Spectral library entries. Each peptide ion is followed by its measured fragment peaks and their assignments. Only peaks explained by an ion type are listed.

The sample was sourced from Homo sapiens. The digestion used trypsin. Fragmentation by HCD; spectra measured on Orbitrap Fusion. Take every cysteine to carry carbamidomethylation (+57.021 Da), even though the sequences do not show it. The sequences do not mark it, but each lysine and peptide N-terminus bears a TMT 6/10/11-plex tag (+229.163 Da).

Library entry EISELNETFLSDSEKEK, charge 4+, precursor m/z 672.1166
120.080	66 [F immonium]
216.098	5 [int. NE-CO]
226.082	8 [int. NE-H2O]
228.133	11 [int. LN]
230.170	45 [cleaved tag]
244.092	11 [int. NE]
359.212	16 [b1]
376.275	21 [y1]
431.793	13 [y3^2]
472.296	24 [b2]
496.310	5 [y4^2]
505.318	9 [y2]
539.827	50 [y5^2]
541.315	13 [b3-H2O]
559.328	32 [b3]
588.336	6 [y6-H2O^2]
597.342	25 [y6^2]
631.858	5 [y7-H2O^2]
640.857	85 [y7^2]
660.378	14 [a4]
670.353	10 [b4-H2O]
688.370	100 [b4]
697.399	56 [y8^2]
770.935	37 [y9^2]
801.455	52 [b5]
821.454	16 [y10^2]
876.969	4 [y11-H2O^2]
915.497	24 [b6]
1044.531	8 [b7]
1127.577	17 [b8-H2O]
1145.586	7 [b8]
1280.707	4 [y7]
Probability: 99%